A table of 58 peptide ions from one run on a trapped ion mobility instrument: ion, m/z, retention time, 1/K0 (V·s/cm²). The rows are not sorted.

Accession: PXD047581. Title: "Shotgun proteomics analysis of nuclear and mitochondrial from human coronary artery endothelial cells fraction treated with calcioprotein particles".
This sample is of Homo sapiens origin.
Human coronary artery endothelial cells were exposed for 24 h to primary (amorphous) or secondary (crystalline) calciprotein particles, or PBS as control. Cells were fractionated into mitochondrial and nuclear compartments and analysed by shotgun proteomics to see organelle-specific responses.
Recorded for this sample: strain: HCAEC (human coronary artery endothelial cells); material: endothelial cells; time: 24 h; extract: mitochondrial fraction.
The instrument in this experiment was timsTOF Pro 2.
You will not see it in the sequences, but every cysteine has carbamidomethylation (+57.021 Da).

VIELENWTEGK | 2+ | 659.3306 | 30.7 min | 0.937
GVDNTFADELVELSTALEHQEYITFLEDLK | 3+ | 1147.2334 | 54.5 min | 1.141
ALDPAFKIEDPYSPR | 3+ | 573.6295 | 32.7 min | 0.860
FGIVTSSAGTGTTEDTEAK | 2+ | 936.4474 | 21.3 min | 1.107
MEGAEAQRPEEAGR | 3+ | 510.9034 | 8.0 min | 0.791
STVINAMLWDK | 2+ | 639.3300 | 36.6 min | 0.920
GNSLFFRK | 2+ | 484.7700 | 14.3 min | 0.817
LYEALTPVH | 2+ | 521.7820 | 24.1 min | 0.856
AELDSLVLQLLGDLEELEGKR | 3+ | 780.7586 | 54.5 min | 1.005
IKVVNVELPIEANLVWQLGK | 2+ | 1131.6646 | 50.8 min | 1.263
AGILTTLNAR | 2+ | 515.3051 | 24.8 min | 0.843
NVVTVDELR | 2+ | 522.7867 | 20.6 min | 0.835
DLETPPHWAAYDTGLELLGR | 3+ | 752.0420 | 46.6 min | 0.909
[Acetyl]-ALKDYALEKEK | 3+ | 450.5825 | 17.8 min | 0.761
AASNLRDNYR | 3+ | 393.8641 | 7.6 min | 0.696
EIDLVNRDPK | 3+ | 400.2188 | 13.7 min | 0.736
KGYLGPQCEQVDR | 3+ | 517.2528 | 11.4 min | 0.784
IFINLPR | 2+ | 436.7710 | 32.2 min | 0.774
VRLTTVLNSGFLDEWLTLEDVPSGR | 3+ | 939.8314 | 52.0 min | 1.003
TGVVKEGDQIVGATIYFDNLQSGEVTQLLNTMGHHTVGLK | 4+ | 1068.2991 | 50.6 min | 1.189
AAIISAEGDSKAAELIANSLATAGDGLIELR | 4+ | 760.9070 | 51.9 min | 1.024
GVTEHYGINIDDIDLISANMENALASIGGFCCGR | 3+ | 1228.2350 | 53.4 min | 1.144
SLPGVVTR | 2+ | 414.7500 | 15.5 min | 0.764
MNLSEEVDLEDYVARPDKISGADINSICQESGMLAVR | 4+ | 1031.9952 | 46.9 min | 1.000
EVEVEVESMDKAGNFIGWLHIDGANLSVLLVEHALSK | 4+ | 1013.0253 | 52.4 min | 1.188
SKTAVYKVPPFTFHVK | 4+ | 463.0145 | 25.1 min | 0.805
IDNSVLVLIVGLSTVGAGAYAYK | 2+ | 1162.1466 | 54.3 min | 1.308
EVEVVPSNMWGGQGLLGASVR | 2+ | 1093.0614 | 46.2 min | 1.203
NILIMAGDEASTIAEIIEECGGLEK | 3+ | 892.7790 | 53.9 min | 1.064
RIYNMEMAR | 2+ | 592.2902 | 12.8 min | 0.905
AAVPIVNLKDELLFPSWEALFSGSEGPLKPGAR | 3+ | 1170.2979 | 52.2 min | 1.347
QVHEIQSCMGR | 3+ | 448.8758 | 9.0 min | 0.729
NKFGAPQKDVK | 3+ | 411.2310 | 7.4 min | 0.731
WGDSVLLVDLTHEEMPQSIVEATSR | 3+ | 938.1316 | 49.9 min | 1.028
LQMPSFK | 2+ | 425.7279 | 25.5 min | 0.739
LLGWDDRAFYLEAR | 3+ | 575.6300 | 42.1 min | 0.824
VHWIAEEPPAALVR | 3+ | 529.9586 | 32.0 min | 0.792
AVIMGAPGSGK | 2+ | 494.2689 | 13.6 min | 0.812
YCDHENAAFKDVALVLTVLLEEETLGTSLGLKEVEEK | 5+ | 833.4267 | 54.4 min | 0.983
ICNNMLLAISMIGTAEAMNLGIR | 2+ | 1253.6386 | 54.2 min | 1.319
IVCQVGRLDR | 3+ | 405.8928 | 11.8 min | 0.731
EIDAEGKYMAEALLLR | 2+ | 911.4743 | 41.6 min | 1.171
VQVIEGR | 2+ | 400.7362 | 10.1 min | 0.753
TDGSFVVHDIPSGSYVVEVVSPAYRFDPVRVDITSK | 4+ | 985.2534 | 47.2 min | 1.105
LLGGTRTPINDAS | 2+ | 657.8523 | 19.5 min | 0.908
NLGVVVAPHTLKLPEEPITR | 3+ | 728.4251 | 35.1 min | 1.014
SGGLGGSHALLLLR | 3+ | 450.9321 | 29.5 min | 0.756
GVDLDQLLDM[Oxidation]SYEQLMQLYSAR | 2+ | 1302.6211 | 54.3 min | 1.323
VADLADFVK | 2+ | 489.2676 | 31.3 min | 0.808
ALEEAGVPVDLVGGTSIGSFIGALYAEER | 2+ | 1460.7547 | 53.3 min | 1.420
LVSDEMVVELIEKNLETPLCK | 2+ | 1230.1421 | 51.8 min | 1.406
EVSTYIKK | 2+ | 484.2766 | 8.6 min | 0.811
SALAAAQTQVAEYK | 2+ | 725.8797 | 20.7 min | 1.025
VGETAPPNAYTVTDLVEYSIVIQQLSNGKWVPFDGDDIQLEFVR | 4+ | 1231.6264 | 54.2 min | 1.214
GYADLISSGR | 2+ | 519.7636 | 21.8 min | 0.848
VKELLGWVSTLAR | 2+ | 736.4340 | 41.4 min | 1.020
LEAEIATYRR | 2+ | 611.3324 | 13.9 min | 0.922
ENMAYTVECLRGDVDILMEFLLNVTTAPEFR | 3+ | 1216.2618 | 54.7 min | 1.177